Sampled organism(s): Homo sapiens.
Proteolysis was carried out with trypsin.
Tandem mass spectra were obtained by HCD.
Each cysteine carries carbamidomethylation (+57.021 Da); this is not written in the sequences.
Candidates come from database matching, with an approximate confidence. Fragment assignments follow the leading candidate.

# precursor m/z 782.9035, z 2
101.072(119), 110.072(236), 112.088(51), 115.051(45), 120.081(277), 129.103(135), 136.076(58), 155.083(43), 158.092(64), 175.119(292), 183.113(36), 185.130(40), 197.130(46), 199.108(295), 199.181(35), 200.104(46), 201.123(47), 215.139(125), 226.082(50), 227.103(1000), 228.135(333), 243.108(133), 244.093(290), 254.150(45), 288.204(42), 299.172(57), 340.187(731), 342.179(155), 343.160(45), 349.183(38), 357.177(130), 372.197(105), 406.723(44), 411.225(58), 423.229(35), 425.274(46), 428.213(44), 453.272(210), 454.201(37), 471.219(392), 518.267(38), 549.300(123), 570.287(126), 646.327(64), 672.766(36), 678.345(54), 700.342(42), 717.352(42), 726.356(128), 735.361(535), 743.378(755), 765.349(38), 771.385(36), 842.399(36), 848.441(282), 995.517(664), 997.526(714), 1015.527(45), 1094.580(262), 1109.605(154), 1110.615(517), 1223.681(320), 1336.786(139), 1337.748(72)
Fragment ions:
175.119  y1
349.183  y3
549.300  y5
678.345  y6
735.361  y7
848.441  y8
995.517  y9
1094.580  y10
115.051  b1
228.135  b2
342.179  b3
471.219  b4
570.287  b5
717.352  b6
158.092  y1-NH3
454.201  b4-NH3
700.342  b6-NH3
343.160  internal-NEV
357.177  internal-LNE
112.088  Imm-R-NH3
120.081  Imm-F
Candidates:
* [+43.0058]-ALNEVFIGESLSSR: almost certain, 99%
Modifications: carbamylation on the N-terminus | Elemental formula: C67H109N19O24 | Theoretical neutral mass: 1563.7893 Da | Precursor mass error: +2.0 ppm | Share of listed intensity explained: 35% | Bonds covered: 11 of 13 | Organism: Homo sapiens | Observed mass: 1563.792 Da | Order taken from the database: S10-L11